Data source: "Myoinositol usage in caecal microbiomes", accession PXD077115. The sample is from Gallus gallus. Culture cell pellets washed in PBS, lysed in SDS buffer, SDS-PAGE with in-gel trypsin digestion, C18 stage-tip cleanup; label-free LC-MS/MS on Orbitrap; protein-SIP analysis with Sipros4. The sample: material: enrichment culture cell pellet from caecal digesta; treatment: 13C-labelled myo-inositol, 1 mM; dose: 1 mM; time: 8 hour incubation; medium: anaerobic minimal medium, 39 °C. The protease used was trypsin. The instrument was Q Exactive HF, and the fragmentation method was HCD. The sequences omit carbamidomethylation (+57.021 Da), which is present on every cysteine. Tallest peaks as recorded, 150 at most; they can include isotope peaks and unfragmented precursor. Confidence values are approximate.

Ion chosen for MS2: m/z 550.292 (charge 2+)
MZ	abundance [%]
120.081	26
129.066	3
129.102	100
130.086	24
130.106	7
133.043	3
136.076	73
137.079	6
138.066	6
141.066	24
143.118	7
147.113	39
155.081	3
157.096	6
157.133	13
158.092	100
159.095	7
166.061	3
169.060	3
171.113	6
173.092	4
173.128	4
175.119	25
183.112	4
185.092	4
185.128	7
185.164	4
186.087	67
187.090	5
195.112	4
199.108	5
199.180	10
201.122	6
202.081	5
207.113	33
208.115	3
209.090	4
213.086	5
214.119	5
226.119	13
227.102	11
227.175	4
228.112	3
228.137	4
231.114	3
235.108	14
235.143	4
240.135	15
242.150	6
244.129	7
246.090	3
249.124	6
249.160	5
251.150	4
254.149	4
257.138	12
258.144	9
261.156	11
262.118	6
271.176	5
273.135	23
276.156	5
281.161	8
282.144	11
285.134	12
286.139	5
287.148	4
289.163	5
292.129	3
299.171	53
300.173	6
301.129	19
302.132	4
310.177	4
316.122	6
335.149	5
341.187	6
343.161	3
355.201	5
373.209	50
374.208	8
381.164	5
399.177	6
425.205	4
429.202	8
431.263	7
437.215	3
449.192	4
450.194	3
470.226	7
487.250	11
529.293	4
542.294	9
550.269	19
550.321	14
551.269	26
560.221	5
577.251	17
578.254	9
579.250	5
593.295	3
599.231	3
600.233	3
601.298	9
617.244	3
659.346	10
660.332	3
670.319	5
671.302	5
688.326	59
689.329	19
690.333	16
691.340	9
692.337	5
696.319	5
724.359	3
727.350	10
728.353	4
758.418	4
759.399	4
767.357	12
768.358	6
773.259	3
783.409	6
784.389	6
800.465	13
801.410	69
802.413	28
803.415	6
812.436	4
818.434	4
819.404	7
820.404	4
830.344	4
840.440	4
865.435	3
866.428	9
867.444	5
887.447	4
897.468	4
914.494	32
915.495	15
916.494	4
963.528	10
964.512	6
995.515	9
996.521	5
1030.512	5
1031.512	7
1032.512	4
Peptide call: NALLSNNPEK
Confidence: 99%
Mods: none
Explained intensity: 52%
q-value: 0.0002
Taxon: Gallus gallus
Measured neutral mass: 1098.569 Da
Peak annotations:
147.113  y1
276.156  y2
373.209  y3
487.250  y4
601.298  y5
688.326  y6
801.410  y7
914.494  y8
186.087  b2
299.171  b3
129.102  y1-H2O
130.086  y1-NH3
258.144  y2-H2O
355.201  y3-H2O
470.226  y4-NH3
670.319  y6-H2O
671.302  y6-NH3
784.389  y7-NH3
897.468  y8-NH3
169.060  b2-NH3
281.161  b3-H2O
282.144  b3-NH3
158.092  a2
271.176  a3
157.133  int(AL-CO)
173.128  int(LS-CO)
183.112  int(LS-H2O)
185.128  int(AL)
199.108  int(PE-CO)
199.180  int(LL-CO)
201.122  int(LS)
202.081  int(SN)
209.090  int(PE-H2O)
227.102  int(PE)
227.175  int(LL)
130.106  y1-H2O M+1
159.095  a2 M+1
187.090  b2 M+1
300.173  b3 M+1
374.208  y3 M+1
689.329  y6 M+1
690.333  y6 M+2
691.340  y6 M+3
802.413  y7 M+1
803.415  y7 M+2
915.495  y8 M+1
916.494  y8 M+2